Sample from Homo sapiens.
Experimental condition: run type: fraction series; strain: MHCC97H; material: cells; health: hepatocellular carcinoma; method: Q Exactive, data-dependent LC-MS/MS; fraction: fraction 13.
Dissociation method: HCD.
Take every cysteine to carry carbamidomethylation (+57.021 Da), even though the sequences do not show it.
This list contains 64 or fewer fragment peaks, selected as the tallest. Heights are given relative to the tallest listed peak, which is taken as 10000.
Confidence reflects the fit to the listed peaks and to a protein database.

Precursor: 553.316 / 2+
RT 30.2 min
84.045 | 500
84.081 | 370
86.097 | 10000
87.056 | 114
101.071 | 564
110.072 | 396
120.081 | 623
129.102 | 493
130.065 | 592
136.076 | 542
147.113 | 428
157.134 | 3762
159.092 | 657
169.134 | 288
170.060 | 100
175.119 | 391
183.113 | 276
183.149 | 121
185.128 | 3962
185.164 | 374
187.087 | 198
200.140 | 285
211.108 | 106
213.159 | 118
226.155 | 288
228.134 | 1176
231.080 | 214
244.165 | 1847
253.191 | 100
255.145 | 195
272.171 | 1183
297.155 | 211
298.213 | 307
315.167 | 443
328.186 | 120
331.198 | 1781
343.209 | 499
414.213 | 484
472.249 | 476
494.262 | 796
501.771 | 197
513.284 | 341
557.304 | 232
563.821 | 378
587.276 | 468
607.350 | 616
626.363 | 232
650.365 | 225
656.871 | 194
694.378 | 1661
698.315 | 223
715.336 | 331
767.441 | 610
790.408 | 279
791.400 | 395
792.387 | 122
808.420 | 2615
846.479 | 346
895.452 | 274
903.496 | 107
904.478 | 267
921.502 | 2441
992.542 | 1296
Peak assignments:
86.097 → L/I immonium
185.128 → b2
157.134 → a2
808.420 → y7
921.502 → y8
244.165 → y2
331.198 → y3
694.378 → y6
992.542 → y9
228.134 → internal LN
494.262 → y4
607.350 → y5
136.076 → Y immonium
129.102 → y1-H2O
315.167 → internal LNS
147.113 → y1
791.400 → y7-NH3
84.081 → K-NH3 immonium
298.213 → b3
226.155 → y2-H2O
200.140 → internal LN-CO
790.408 → y7-H2O
904.478 → y8-NH3
297.155 → internal LNS-H2O
87.056 → N immonium
903.496 → y8-H2O
Proposed peptide: LALNSLYSPK - 99%
Monoisotopic mass: 1104.6179 Da | Bond coverage: 9 of 9 | Source protein: DNA-dependent protein kinase catalytic subunit (PRKDC, P78527) | Measured neutral mass: 1104.617 Da | Residues whose order the peaks leave open: none
Another precursor seems to contribute: YLHVLWQQDAEPR, charge 3, m/z 552.28; its peaks: y1 175.119, y2 272.171, b3 414.213, y4 472.249, b4 513.284, y5 587.276, b5 626.363, y6 715.336